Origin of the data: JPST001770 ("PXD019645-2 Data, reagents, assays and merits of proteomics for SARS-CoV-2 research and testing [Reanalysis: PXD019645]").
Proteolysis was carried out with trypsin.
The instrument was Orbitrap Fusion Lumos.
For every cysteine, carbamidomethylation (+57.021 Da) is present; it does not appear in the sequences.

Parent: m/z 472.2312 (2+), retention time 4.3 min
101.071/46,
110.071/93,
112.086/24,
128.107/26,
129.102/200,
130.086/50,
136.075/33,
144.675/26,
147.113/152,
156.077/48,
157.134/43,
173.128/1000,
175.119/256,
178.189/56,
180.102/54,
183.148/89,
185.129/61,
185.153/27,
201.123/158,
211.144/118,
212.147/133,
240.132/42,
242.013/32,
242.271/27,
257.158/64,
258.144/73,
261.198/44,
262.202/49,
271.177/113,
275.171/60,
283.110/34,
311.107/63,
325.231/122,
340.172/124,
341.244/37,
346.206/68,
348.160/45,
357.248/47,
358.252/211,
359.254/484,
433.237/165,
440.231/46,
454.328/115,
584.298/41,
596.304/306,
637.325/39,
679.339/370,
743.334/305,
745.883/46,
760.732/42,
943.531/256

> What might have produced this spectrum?
* SLM[Oxidation]YSAQK (99%)

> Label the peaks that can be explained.
101.07 imm Q | 129.10 y1-H2O | 130.09 y1-NH3 | 136.08 imm Y | 147.11 y1 | 173.13 a2 | 201.12 b2 | 258.14 y2-NH3 | 275.17 y2 | 346.21 y3 | 348.16 b3 | 433.24 y4 | 440.23 prec-CH4SO^2 | 596.30 y5 | 679.34 y6-CH4SO | 743.33 y6